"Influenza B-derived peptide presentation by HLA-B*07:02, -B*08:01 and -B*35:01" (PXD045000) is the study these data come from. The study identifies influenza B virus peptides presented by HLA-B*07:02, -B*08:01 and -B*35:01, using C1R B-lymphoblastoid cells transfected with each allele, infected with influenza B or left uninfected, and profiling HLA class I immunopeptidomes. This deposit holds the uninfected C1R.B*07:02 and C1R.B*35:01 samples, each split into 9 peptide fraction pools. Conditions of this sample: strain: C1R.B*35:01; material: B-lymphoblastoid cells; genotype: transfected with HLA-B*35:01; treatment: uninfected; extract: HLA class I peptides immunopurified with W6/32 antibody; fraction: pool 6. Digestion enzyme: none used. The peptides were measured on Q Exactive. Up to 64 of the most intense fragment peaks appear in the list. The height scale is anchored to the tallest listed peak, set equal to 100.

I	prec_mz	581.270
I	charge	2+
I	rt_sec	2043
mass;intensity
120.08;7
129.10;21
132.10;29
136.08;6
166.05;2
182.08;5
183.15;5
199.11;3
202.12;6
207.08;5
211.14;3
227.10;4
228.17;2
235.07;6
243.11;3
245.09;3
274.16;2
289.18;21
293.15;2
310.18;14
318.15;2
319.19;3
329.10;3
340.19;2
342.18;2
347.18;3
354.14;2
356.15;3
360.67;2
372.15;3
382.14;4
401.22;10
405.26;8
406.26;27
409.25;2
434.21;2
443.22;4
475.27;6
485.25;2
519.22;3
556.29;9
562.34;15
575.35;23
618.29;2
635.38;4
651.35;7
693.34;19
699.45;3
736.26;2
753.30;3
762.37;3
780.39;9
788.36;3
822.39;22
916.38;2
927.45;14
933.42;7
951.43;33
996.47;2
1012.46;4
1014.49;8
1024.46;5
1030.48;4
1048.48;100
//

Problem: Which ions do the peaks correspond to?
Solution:
m/z 182.08: y1 +Y
m/z 310.18: y2 +K
m/z 409.25: y3 +V
m/z 651.35: y5 +NQ
m/z 780.39: y6 +E
m/z 927.45: y7 +F
m/z 1014.49: y8 +S
m/z 235.07: b2 +M[Oxidation]S
m/z 382.14: b3 +F
m/z 753.30: b6 +ENQ
m/z 293.15: y2-17
m/z 996.47: y8-18
m/z 318.15: b3-64
m/z 736.26: b6-17
m/z 788.36: b7-64
m/z 207.08: a2
m/z 354.14: a3
m/z 120.08: immonium F
m/z 136.08: immonium Y

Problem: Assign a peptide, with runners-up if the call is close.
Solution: M[Oxidation]SFENQVKY
Est. probability: 99%
Another precursor seems to contribute: LPEEHARFY, charge 2, m/z 581.29; its peaks: b2 211.14, b3 340.19, y3 485.25, y4 556.29, y5 693.34, y6 822.39, y7 951.43, y8 1048.48